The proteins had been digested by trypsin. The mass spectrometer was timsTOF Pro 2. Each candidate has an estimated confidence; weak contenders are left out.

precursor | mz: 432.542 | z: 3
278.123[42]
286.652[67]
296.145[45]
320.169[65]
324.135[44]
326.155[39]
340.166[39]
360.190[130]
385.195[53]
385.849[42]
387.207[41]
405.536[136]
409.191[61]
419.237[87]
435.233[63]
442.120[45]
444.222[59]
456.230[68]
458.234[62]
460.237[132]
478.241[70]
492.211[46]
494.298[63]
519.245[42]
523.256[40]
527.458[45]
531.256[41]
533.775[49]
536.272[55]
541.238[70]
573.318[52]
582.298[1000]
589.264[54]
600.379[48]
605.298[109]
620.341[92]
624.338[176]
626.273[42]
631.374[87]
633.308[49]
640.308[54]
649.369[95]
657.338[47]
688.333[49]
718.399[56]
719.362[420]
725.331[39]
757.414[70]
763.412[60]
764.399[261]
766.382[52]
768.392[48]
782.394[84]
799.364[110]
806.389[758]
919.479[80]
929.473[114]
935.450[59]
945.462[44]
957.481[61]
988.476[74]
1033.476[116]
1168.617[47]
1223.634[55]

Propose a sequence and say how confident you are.
QTM[Oxidation]LSHYRPF
Chance of being right: 99%
Other contenders: -

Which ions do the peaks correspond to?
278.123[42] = unassigned
286.652[67] = unassigned
296.145[45] = unassigned
320.169[65] = internal-YR
324.135[44] = unassigned
326.155[39] = unassigned
340.166[39] = unassigned
360.190[130] = y5^2
385.195[53] = unassigned
385.849[42] = unassigned
387.207[41] = unassigned
405.536[136] = unassigned
409.191[61] = unassigned
419.237[87] = y3
435.233[63] = unassigned
442.120[45] = unassigned
444.222[59] = unassigned
456.230[68] = unassigned
458.234[62] = unassigned
460.237[132] = y7^2
478.241[70] = unassigned
492.211[46] = unassigned
494.298[63] = unassigned
519.245[42] = unassigned
523.256[40] = unassigned
527.458[45] = unassigned
531.256[41] = unassigned
533.775[49] = unassigned
536.272[55] = unassigned
541.238[70] = unassigned
573.318[52] = unassigned
582.298[1000] = y4
589.264[54] = unassigned
600.379[48] = unassigned
605.298[109] = unassigned
620.341[92] = unassigned
624.338[176] = unassigned
626.273[42] = unassigned
631.374[87] = unassigned
633.308[49] = unassigned
640.308[54] = unassigned
649.369[95] = unassigned
657.338[47] = unassigned
688.333[49] = unassigned
718.399[56] = unassigned
719.362[420] = y5
725.331[39] = unassigned
757.414[70] = unassigned
763.412[60] = unassigned
764.399[261] = unassigned
766.382[52] = unassigned
768.392[48] = unassigned
782.394[84] = unassigned
799.364[110] = unassigned
806.389[758] = y6
919.479[80] = y7
929.473[114] = unassigned
935.450[59] = unassigned
945.462[44] = unassigned
957.481[61] = unassigned
988.476[74] = unassigned
1033.476[116] = b8
1168.617[47] = unassigned
1223.634[55] = unassigned